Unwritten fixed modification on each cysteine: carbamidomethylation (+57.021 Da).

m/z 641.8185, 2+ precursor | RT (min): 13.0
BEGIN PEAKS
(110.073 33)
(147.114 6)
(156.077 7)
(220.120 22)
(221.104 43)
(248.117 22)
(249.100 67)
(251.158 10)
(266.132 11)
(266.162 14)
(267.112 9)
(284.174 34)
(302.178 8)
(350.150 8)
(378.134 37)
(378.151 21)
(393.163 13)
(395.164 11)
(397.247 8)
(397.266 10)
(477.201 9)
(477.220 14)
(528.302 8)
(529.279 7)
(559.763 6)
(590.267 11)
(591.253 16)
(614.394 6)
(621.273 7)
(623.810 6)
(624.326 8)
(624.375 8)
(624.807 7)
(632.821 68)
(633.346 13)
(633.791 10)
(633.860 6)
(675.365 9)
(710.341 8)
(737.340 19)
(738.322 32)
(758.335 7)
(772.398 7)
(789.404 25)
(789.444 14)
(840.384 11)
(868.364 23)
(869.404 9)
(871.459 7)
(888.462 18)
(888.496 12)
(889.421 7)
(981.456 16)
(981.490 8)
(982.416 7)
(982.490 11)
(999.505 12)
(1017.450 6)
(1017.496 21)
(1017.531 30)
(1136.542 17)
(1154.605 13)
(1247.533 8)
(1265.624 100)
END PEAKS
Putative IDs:
* QHEVNFMLHK (0.99)
Mods: none
Theoretical neutral mass: 1281.6288 Da
Precursor mass error: -5.0 ppm
Bonds covered: 9 of 9
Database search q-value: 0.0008
Protein: Hemocyanin (C7M84_018725, A0A3R7P7W3)
Residues: 25-34
Organism: Penaeus vannamei
Measured neutral mass: 1281.622 Da
Interpreted peaks: imm. H = 110.073, y1 = 147.114, b2-H2O = 248.117, b2-NH3 = 249.100, y2-H2O = 266.162, HE internal = 267.112, y2 = 284.174, b3-NH3 = 378.134, NFM internal = 393.163, b3 = 395.164, y3 = 397.266, b4-NH3 = 477.201, y4 = 528.302, b9-H2O++ = 559.763, b5-H2O = 590.267, b5-NH3 = 591.253, p-H2O++ = 632.821, y5 = 675.365, b6-H2O = 737.340, b6-NH3 = 738.322, y6-NH3 = 772.398, y6 = 789.404, b7-H2O = 868.364, y7-NH3 = 871.459, y7 = 888.462, b8-H2O = 981.456, y8-H2O = 999.505, y8 = 1017.531, b9 = 1136.542, y9 = 1154.605

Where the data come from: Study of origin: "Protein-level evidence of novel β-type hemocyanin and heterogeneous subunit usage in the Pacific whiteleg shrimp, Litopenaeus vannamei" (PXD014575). The sample under study is from Penaeus vannamei. Sample details: material: hemolymph. For digestion, trypsin was used. The measurements were made on TripleTOF 5600.